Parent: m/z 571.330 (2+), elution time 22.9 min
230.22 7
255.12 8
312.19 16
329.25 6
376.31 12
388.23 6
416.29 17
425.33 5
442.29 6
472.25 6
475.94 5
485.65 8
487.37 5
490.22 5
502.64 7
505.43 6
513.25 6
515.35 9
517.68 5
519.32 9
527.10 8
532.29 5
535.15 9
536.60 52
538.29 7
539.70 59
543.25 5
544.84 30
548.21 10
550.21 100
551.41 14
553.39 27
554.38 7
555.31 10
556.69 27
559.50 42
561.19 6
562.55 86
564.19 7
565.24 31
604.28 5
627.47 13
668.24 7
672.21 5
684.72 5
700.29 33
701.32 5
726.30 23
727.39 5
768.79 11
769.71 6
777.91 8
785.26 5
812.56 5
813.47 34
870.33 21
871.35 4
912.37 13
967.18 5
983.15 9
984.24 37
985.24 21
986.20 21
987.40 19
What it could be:
- (+229.16)-GEVGQIGPR: firm
Mods: a TMT 6/10/11-plex tag on the N-terminus
Calculated mass: 1140.6454 Da
Intensity explained: 29%
Cleavages seen: 5 of 8
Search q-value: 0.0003
Protein match: Collagen alpha-1(XI) chain (COL11A1, P12107)
Position in protein: 799-807
Observed mass: 1140.645 Da
Residues the ladder does not order: G1-E2, G4-Q5, P8-R9
Labelled peaks: 329.25 y_3 +GPR, 442.29 y_4 +I, 627.47 y_6 +GQ, 726.30 y_7 +V, 416.29 b_2 +(+229.16)-GE, 515.35 b_3 +V, 700.29 b_5 +GQ, 813.47 b_6 +I, 870.33 b_7 +G, 255.12 y_2-NH3, 312.19 y_3-NH3, 388.23 a_2, 487.37 a_3, 562.55 precursor-H2O^2+, 701.32 b_5 M+1, 727.39 y_7 M+1, 871.35 b_7 M+1

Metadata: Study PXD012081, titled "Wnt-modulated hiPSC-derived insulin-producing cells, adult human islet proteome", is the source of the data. The sample is from Homo sapiens. The enzyme used for digestion was trypsin. The peptide ions were fragmented by CID; the mass spectrometer was Orbitrap Fusion. Fragment tolerance: 0.5 m/z.